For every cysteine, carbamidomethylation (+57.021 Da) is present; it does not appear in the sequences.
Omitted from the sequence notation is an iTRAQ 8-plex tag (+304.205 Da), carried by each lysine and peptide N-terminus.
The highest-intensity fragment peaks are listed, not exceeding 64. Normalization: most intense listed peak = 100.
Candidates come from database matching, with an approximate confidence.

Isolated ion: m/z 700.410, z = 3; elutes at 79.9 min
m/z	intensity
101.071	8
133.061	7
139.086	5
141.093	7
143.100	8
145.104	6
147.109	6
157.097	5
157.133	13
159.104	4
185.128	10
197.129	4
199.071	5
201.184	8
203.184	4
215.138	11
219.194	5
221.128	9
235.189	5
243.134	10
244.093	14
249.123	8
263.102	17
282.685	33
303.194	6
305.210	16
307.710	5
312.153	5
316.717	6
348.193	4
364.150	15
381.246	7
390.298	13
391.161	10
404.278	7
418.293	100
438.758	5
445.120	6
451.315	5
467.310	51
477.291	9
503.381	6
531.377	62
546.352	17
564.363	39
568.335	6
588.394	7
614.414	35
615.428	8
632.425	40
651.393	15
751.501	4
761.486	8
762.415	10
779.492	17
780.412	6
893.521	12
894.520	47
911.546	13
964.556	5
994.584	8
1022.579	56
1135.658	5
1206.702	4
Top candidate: ILTFDQLALESP[Oxidation]K
Chance of being right: 90%
PTMs: oxidation on P12
Theoretical neutral mass: 2098.2135 Da
Backbone bonds with an ion: 11 of 12
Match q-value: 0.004
Protein: Large ribosomal subunit protein eL18 (Rpl18, P12001)
Location: 120-132
Measured neutral mass: 2098.208 Da
Assignments:
101.071	8	imm Q
133.061	7	?
139.086	5	?
141.093	7	?
143.100	8	?
145.104	6	?
147.109	6	?
157.097	5	?
157.133	13	LA-CO internal
159.104	4	?
185.128	10	LA internal
197.129	4	LT-H2O internal
199.071	5	?
201.184	8	?
203.184	4	?
215.138	11	LT internal
219.194	5	?
221.128	9	TF-CO internal
235.189	5	?
243.134	10	LE internal
244.093	14	DQ internal
249.123	8	TF internal
263.102	17	FD internal
282.685	33	y2(2+)
303.194	6	?
305.210	16	whole tag
307.710	5	?
312.153	5	?
316.717	6	?
348.193	4	?
364.150	15	TFD internal
381.246	7	?
390.298	13	a1
391.161	10	FDQ internal
404.278	7	?
418.293	100	b1
438.758	5	?
445.120	6	?
451.315	5	y1
467.310	51	?
477.291	9	?
503.381	6	a2
531.377	62	b2
546.352	17	y2-H2O
564.363	39	y2
568.335	6	?
588.394	7	?
614.414	35	b3-H2O
615.428	8	b3-H2O isotope
632.425	40	b3
651.393	15	y3
751.501	4	a4
761.486	8	b4-H2O
762.415	10	y4-H2O
779.492	17	b4
780.412	6	?
893.521	12	y5
894.520	47	b5
911.546	13	?
964.556	5	y6
994.584	8	a6
1022.579	56	b6
1135.658	5	b7
1206.702	4	b8

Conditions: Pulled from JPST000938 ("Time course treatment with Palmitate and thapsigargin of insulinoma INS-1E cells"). Species: Rattus rattus. Experimental condition: material: INS-1E insulinoma cells; strain: INS-1E. The protein sample was treated with trypsin for digestion. MS/MS on LTQ Orbitrap Velos, fragmentation by HCD.